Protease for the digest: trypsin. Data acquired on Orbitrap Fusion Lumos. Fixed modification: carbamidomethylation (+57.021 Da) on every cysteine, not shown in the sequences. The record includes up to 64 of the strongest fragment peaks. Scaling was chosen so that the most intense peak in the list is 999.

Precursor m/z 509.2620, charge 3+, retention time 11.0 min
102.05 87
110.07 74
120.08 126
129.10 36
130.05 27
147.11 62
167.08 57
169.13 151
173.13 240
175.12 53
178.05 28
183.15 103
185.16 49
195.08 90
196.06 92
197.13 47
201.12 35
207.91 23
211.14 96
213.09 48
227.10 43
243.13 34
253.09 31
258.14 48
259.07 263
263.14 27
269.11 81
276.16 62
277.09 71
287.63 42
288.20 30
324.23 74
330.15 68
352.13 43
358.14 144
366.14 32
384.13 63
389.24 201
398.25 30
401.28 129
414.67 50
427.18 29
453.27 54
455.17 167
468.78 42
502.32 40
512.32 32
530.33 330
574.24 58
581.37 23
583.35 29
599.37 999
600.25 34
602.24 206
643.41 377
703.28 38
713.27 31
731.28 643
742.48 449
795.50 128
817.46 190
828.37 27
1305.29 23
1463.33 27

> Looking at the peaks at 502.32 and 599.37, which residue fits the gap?
A difference of 97.05 is observed; it matches proline (P), residue mass 97.05.

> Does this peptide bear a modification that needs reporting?
Modifications to report: none.

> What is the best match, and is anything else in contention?
MHDAFEPVPILEK
ID confidence: confident

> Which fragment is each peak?
102.05 -> imm E; 110.07 -> imm H; 120.08 -> imm F; 129.10 -> y1-18; 147.11 -> y1; 169.13 -> internal PV-28; 183.15 -> internal PI-28; 197.13 -> internal PV; 211.14 -> internal PI; 227.10 -> internal EP; 243.13 -> internal LE; 253.09 -> internal HD; 258.14 -> y2-18; 269.11 -> b2; 276.16 -> y2; 324.23 -> internal PIL; 366.14 -> b6^2; 384.13 -> b3; 389.24 -> y3; 398.25 -> y7^2; 414.67 -> b7^2; 453.27 -> internal PILE; 455.17 -> b4; 502.32 -> y4; 574.24 -> a5; 581.37 -> y5-18; 599.37 -> y5; 602.24 -> b5; 703.28 -> a6; 713.27 -> b6-18; 731.28 -> b6; 795.50 -> y7

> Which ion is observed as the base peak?
Ion y5 is the peak at m/z 599.37: the last 5 residues (PILEK), charge 1+.

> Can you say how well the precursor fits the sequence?
Theory gives m/z 509.2622; the error is then -0.3 ppm.